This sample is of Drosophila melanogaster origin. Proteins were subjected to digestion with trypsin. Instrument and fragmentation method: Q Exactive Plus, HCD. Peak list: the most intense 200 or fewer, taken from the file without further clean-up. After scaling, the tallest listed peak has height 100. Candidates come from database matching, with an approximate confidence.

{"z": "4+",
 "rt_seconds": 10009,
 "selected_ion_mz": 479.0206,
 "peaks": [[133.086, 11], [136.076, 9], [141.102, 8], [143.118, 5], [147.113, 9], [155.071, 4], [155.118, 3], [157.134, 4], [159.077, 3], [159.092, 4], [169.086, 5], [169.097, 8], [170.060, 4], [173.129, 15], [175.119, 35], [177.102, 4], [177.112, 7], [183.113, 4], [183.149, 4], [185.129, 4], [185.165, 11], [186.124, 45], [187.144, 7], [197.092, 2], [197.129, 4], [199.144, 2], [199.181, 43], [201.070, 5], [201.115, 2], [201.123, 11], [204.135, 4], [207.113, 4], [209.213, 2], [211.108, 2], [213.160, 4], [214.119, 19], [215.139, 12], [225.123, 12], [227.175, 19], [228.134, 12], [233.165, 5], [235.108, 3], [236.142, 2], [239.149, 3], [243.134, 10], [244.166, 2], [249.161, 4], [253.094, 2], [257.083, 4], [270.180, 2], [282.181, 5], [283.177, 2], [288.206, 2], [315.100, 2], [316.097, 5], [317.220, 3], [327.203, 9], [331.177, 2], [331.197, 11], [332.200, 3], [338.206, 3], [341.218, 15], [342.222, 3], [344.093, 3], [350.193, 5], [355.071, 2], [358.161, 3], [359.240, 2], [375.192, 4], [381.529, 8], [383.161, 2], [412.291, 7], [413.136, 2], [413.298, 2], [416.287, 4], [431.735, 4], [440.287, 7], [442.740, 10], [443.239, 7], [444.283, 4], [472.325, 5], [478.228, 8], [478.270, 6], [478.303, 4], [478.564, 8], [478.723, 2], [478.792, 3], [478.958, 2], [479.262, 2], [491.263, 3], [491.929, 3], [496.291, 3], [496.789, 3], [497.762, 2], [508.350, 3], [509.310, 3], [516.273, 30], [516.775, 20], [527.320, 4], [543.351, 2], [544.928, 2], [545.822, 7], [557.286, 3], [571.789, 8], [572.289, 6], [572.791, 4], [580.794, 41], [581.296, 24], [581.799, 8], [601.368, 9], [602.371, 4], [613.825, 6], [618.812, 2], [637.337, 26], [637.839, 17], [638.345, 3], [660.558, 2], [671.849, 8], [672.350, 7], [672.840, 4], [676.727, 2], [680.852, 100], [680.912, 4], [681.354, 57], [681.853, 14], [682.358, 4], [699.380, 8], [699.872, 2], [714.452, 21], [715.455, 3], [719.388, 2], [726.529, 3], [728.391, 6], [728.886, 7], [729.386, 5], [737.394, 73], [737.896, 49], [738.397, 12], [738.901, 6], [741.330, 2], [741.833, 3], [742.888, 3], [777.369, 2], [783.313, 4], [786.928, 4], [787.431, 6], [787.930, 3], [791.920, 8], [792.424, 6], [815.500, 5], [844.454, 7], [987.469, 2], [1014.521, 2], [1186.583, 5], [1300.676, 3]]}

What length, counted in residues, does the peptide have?
Residue count: 16.

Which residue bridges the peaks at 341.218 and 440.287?
Here the gap is 99.069, a match for valine (V) with its residue mass of 99.068.

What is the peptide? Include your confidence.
{"LLNVISLEFSHTRLDR": "secure, 99%"}

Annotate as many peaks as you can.
internal IS-CO 173.129
y1 175.119
internal IS-H2O 183.113
internal VI-CO 185.165
internal NV-CO 186.124
a2 199.181
internal IS 201.123
internal FS-CO 207.113
internal VI 213.160
internal NV 214.119
internal LE-CO 215.139
internal LE-H2O 225.123
b2 227.175
internal LN 228.134
internal FS 235.108
internal LE 243.134
internal LNV 327.203
b3 341.218
b3 M+1 342.222
a4 412.291
a4 M+1 413.298
b4 440.287
y7²⁺ 442.740
y7²⁺ M+1 443.239
y12³⁺ 491.929
y8²⁺ 516.273
y8²⁺ M+1 516.775
y9-H2O²⁺ 571.789
y9-H2O²⁺ M+1 572.289
y9-H2O²⁺ M+2 572.791
y9²⁺ 580.794
y9²⁺ M+1 581.296
y9²⁺ M+2 581.799
y10²⁺ 637.337
y10²⁺ M+1 637.839
y10²⁺ M+2 638.345
y11-H2O²⁺ 671.849
y11-H2O²⁺ M+1 672.350
y11²⁺ 680.852
y11²⁺ M+1 681.354
y11²⁺ M+2 681.853
y11²⁺ M+3 682.358
y12-H2O²⁺ 728.391
y12-NH3²⁺ 728.886
y12-NH3²⁺ M+1 729.386
y12²⁺ 737.394
y12²⁺ M+1 737.896
y12²⁺ M+2 738.397
y12²⁺ M+3 738.901
y13²⁺ 786.928
y13²⁺ M+1 787.431
y13²⁺ M+2 787.930
y8-NH3 1014.521

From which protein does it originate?
JmjC domain-containing histone demethylation protein 1 (Kdm2, Q9VHH9), residues 172 to 187 (other genes whose proteins hold it: 1).